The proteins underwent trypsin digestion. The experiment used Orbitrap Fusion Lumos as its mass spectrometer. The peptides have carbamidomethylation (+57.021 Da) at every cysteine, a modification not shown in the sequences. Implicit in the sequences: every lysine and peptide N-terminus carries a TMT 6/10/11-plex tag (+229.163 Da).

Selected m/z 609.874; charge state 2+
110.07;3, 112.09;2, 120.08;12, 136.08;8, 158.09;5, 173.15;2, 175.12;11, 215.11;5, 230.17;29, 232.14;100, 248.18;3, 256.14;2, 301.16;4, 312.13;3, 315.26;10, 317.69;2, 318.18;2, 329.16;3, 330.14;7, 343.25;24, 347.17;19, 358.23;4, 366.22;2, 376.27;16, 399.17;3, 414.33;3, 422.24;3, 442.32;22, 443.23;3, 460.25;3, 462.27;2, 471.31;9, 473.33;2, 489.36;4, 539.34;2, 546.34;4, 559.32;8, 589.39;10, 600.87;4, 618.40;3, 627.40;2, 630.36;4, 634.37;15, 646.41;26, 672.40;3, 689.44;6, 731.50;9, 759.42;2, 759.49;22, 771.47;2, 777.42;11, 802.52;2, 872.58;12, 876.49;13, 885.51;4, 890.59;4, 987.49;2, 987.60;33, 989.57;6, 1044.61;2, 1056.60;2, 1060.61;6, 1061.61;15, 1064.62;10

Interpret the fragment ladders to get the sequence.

In neutral form, the 2+ precursor at m/z 609.874 has a mass of 1217.733 Da.

y ladder (C-terminus first), start = water + proton (19.018):
y1 175.12: +156.10 = R
y2 232.14: +57.02 = G
y3 347.17: +115.03 = maybe D
y4 460.25: +113.08 = L/I
y6 630.36: +170.11 = possibly A + V, or G + L/I
y7 777.42: +147.06 = F
y8 876.49: +99.07 = V
Taking the last y ion from MH+ leaves 342.25 = L/I with the terminal +229.16

b series, read from the N-terminus, starting from a proton (1.007):
b1 343.25: +342.24 = L/I with the terminal +229.16
b2 442.32: +99.07 = V
b3 589.39: +147.07 = F
b4 646.41: +57.02 = G
b5 759.49: +113.08 = L/I
b6 872.58: +113.09 = L/I
b7 987.60: +115.02 = maybe D
From the last b ion to the whole peptide (MH+, less water): 213.13 = possibly G + R, or N + V

From these steps alone: LVFGLL[gap 115.02]GR. L stands for leucine or isoleucine, which have the same mass.

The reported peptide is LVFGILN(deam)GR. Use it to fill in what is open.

- N(deam): calculated 115.027, observed 115.02
Its calculated mass is 1217.733 Da, and the precursor gives 1217.733.

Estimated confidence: 99%
Explained peaks:
y2	232.14
b7	987.60
tag ion	230.17
b4	646.41
b1	343.25
b5	759.49
b2	442.32
y3	347.17
y8	876.49
b6	872.58
F immonium	120.08
y7	777.42
y1	175.12
a1	315.26
b3	589.39
a5	731.50
y3-NH3	330.14
y2-NH3	215.11
y1-NH3	158.09
y6	630.36
precursor-H2O^2	600.87
a2	414.33
y4-NH3	443.23
y3-H2O	329.16
y4	460.25
R-NH3 immonium	112.09
internal FGI	318.18